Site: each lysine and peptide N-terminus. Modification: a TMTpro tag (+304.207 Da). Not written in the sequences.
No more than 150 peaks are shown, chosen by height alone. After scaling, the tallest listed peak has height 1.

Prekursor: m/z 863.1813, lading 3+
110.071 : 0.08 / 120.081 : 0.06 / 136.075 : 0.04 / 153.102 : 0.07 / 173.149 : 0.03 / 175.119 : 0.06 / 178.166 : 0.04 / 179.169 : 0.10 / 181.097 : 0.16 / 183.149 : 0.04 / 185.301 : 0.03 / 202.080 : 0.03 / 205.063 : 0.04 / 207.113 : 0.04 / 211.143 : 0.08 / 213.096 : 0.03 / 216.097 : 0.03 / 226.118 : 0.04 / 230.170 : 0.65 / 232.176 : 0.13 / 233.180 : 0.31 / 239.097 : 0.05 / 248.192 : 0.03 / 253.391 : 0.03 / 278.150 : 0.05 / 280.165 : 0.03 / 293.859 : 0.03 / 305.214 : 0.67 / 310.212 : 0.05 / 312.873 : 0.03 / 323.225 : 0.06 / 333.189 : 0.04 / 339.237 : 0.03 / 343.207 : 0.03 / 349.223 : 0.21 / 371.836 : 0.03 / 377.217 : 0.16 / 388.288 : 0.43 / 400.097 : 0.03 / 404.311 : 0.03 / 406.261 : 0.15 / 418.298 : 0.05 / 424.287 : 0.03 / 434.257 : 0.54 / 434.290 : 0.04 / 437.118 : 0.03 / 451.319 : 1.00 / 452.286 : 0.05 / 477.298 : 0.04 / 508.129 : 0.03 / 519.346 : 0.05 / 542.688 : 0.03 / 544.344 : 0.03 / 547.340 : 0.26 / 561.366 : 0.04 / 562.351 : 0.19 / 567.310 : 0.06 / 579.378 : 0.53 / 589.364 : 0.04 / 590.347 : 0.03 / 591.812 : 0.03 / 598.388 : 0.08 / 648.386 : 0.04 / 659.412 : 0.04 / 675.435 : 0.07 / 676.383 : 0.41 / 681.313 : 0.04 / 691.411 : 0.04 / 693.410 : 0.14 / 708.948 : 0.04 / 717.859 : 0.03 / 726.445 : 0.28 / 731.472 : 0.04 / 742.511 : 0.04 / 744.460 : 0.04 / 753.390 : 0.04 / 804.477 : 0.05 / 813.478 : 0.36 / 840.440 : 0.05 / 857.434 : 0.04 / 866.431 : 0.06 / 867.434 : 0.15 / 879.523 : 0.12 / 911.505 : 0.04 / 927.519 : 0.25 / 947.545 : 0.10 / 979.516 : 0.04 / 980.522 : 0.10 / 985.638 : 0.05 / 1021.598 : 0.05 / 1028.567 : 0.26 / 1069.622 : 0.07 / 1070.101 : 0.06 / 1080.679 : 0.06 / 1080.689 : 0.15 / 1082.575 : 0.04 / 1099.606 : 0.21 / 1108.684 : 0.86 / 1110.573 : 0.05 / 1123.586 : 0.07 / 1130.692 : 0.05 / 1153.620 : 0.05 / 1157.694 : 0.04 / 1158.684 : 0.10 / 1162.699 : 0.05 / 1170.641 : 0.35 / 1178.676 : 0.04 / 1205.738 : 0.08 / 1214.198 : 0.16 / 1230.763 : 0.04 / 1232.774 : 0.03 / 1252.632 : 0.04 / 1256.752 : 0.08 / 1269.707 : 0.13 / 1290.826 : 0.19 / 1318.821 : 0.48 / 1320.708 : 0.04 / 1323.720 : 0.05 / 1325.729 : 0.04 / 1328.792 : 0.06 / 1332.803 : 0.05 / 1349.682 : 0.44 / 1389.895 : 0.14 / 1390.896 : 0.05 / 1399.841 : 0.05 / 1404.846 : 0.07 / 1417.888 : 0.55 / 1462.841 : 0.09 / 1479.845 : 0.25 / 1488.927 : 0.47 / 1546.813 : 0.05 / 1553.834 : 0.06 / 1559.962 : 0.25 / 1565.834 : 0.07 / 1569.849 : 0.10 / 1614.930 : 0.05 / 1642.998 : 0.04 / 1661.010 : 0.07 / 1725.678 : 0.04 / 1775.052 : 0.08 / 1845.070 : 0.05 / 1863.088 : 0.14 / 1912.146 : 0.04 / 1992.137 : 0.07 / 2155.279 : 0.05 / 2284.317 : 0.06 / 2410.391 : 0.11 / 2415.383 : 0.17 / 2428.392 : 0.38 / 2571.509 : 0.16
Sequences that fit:
#1 ELEKPLVAATNSFQK (firm)
Modified residues: only the fixed ones | Theoretical neutral mass: 2586.5203 Da | Share of listed intensity explained: 56% | Protein match: Exocyst complex component 3-like protein 4 (Exoc3l4, Q6DIA2) | Observed mass: 2586.522 Da | Order taken from the database: none
Peak assignments: 451.32 is y1, 1108.68 is b4, 305.21 is tag ion, 1417.89 is b7, 434.26 is b1, 579.38 is y2, 1318.82 is b6, 1488.93 is b8, 676.38 is b3, 813.48 is y4, 1170.64 is y8, 726.45 is y3, 1028.57 is y6, 547.34 is b2, 1559.96 is b9, 1479.85 is y11, 927.52 is y5, 1099.61 is y7, 1290.83 is a6, 562.35 is y2-17, 1080.69 is a4, 406.26 is a1, 1389.90 is a7, 1269.71 is y9, 879.52 is b11-17(2+), 1205.74 is b5, 1775.05 is b11, 211.14 is internal PL, 675.44 is internal LEK, 1992.14 is b13-17, 1661.01 is b10, 120.08 is imm(F), 519.35 is a2, 310.21 is internal PLV, 1845.07 is b12-17, 1390.90 is a7 isotope, 452.29 is internal PLVAA, 1153.62 is y8-17, 648.39 is a3, 183.15 is internal PL-28, 1082.58 is y7-17, 1643.00 is b10-18, 1912.15 is y12, 561.37 is y2-18, 434.29 is y1-17, 742.51 is internal KPLV, 216.10 is internal TN, 202.08 is internal NS

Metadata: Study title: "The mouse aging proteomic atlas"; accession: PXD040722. Taxonomy: Mus musculus. Conditions of this sample: strain: C57BL/6J; genotype: wild type; mixed in run: ages 6, 15, 24 and 30 months. Cleavage enzyme: trypsin. The experiment used Orbitrap Fusion Lumos as its mass spectrometer.